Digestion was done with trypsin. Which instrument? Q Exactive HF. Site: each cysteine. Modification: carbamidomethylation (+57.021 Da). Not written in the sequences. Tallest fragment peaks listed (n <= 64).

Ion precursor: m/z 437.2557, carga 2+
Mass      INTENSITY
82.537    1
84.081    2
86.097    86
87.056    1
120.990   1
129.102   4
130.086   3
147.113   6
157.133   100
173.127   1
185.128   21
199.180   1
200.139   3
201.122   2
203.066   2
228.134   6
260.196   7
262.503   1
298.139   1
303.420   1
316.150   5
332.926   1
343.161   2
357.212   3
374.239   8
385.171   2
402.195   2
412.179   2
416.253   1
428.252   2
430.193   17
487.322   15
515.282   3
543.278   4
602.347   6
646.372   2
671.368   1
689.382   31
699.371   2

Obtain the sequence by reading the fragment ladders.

The uncharged mass of the precursor at m/z 437.2557 (2+) is 872.497 Da.

y ladder, read from the C-terminal end, beginning with water plus a proton (19.018):
y1 147.113: +128.095 = K
y2 260.196: +113.083 = L/I
y3 374.239: +114.043 = N
y4 487.322: +113.083 = L/I
y5 602.347: +115.025 = D
y6 689.382: +87.035 = S
Taking the last y ion from MH+ leaves 184.12 = a gap consistent with A + L/I

Combined: (184.12 Da)SDLNLK. These steps give only the mass of each gap. L = Leu or Ile.

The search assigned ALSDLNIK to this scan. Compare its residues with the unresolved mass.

The gap of 184.12 is AL, calculated 184.121.
Calculated mass 872.497 Da; observed 872.497 Da.

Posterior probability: 0.99
Peak labels: 157.133 -> a2, 86.097 -> L/I immonium, 689.382 -> y6, 185.128 -> b2, 430.193 -> int SDLN, 487.322 -> y4, 374.239 -> y3, 260.196 -> y2, 228.134 -> int LN, 602.347 -> y5, 147.113 -> y1, 316.150 -> int LSD, 129.102 -> y1-H2O, 200.139 -> int LN-CO, 357.212 -> y3-NH3, 130.086 -> y1-NH3, 84.081 -> K-NH3 immonium, 203.066 -> int SD, 343.161 -> int DLN, 428.252 -> precursor-H2O++, 201.122 -> int LS, 671.368 -> y6-H2O, 87.056 -> N immonium, 173.127 -> int LS-CO, 298.139 -> int LSD-H2O